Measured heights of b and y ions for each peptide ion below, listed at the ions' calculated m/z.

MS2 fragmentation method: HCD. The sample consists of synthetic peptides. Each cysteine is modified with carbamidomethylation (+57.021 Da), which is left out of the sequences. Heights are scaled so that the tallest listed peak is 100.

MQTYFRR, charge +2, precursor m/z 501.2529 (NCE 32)
175.119 100 y1
260.106 72 b2
321.180 10 y4^2
331.220 5 y2
361.154 21 b3
371.703 27 y5^2
435.733 58 y6^2
478.288 14 y3
524.217 4 b4
641.352 19 y4
742.399 60 y5
827.387 34 b6
870.458 10 y6

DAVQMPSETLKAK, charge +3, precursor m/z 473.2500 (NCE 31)
147.113 16 y1
187.071 60 b2
218.150 10 y2
286.140 17 b3
346.245 11 y3
388.729 2 y7^2
414.198 5 b4
437.256 83 y8^2
459.329 6 y4
502.776 25 y9^2
545.239 2 b5
560.377 15 y5
566.805 2 y10^2
616.339 2 y11^2
689.419 11 y6
776.451 29 y7
873.504 100 y8
1004.544 15 y9

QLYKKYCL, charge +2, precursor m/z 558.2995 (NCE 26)
132.102 4 y1
242.150 24 b2
292.133 25 y2
405.213 5 b3
437.728 14 y6^2
455.196 9 y3
492.752 38 b7^2
494.270 13 y7^2
583.291 23 y4
661.403 5 b5
711.386 33 y5
824.466 4 b6
874.449 100 y6
987.533 9 y7

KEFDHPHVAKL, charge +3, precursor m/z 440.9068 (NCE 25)
132.102 82 y1
258.145 11 b2
332.711 100 y6^2
401.240 42 y7^2
531.262 40 b9^2
532.288 40 y9^2
595.309 26 b10^2
596.809 48 y10^2
657.299 45 b5